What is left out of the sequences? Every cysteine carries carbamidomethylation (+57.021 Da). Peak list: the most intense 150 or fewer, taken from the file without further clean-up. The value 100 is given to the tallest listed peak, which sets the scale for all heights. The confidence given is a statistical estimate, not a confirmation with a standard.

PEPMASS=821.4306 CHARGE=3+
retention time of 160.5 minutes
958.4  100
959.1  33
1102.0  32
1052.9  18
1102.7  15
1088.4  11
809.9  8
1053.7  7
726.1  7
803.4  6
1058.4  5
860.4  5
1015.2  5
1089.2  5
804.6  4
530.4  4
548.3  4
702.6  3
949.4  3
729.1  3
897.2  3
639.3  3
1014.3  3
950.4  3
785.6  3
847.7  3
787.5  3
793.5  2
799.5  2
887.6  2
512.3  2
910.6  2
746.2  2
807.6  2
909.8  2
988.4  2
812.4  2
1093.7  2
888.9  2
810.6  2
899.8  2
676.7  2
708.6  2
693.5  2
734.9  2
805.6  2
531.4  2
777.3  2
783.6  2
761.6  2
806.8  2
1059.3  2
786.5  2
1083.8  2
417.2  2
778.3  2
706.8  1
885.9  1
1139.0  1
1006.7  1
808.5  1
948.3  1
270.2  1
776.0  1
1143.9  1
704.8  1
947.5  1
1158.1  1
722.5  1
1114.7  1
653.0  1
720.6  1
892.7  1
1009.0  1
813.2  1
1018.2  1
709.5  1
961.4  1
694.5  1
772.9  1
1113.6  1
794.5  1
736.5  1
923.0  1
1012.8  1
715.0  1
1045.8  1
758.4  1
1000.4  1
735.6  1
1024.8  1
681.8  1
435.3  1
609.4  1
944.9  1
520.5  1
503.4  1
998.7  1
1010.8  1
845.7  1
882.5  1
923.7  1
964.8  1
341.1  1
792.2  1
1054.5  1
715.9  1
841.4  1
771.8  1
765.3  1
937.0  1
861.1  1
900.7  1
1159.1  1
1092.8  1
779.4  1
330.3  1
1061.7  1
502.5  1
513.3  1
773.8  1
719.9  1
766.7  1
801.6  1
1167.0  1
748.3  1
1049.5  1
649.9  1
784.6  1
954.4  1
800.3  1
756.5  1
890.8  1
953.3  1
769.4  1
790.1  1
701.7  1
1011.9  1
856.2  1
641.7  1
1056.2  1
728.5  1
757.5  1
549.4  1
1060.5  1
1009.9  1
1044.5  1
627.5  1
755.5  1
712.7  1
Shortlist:
1. FLSSLPVGGIGLDFVHDNGYNLK (toss-up, 50%)
2. FLSSLPVGGLGLDFVHDNGYNLK (toss-up, 50%)
The I/L forms fit the peaks equally well.
Neutral mass: 2461.270 Da
Matched peaks (top candidate): 958.4 is y18++; 1058.4 is y20++; 548.3 is b5; 702.6 is b14++; 1102.0 is b21++ or y21++; 549.4 is b5 iso1

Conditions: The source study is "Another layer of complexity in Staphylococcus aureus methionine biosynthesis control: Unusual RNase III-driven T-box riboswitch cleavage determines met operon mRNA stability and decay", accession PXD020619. Sample species: Staphylococcus aureus subsp. aureus str. Newman. Digestion was done with trypsin. The fragments were produced by CID. Expect fragment mass errors of up to 0.5 m/z.